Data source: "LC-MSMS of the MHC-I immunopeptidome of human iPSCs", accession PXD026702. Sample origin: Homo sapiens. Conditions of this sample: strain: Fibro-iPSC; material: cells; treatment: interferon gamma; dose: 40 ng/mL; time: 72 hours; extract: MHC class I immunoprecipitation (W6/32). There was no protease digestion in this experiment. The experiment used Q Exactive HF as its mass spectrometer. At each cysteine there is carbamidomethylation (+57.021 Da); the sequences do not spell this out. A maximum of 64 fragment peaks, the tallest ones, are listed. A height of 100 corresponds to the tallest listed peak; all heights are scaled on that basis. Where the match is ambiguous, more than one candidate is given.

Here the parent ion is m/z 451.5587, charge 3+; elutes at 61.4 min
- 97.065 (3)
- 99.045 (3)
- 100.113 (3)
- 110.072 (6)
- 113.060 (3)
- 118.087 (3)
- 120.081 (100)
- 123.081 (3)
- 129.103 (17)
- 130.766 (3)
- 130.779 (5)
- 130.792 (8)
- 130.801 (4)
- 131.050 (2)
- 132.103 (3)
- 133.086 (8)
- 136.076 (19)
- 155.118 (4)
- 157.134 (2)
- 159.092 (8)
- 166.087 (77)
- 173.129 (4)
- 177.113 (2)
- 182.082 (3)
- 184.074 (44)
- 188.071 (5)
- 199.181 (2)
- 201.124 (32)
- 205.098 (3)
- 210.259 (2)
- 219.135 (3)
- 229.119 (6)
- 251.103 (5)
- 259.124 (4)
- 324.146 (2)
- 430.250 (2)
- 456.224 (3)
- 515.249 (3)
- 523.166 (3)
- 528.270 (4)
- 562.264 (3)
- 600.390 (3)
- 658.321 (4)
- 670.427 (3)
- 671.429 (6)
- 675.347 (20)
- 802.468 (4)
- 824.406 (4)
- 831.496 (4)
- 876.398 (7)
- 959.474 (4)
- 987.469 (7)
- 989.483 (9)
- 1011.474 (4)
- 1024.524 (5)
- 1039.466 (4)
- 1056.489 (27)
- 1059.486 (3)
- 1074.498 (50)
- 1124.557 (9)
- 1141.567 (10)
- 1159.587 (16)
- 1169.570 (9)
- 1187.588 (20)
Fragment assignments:
- 166.09: y(1)
- 129.10: b(2)^2
- 824.41: b(6)
- 987.47: b(7)
- 1074.50: b(8)
- 1187.59: b(9)
- 1056.49: b(8)-18
- 1169.57: b(9)-18
- 959.47: a(7)
- 1159.59: a(9)
- 173.13: internal SL-28
- 201.12: internal SL
- 251.10: internal YS
- 324.15: internal WH
- 110.07: immonium H
- 120.08: immonium F
- 136.08: immonium Y
- 159.09: immonium W
Potential peptides:
#1 KKWHEDYSLF (0.98)
Modifications: none; Precursor error: -1.3 ppm; Bonds covered: 5 of 9; Source protein: Ubiquitin carboxyl-terminal hydrolase 28 (USP28, Q96RU2); Location: 886-895; Neutral mass: 1351.654 Da; Stretches of unproven order: W3-D6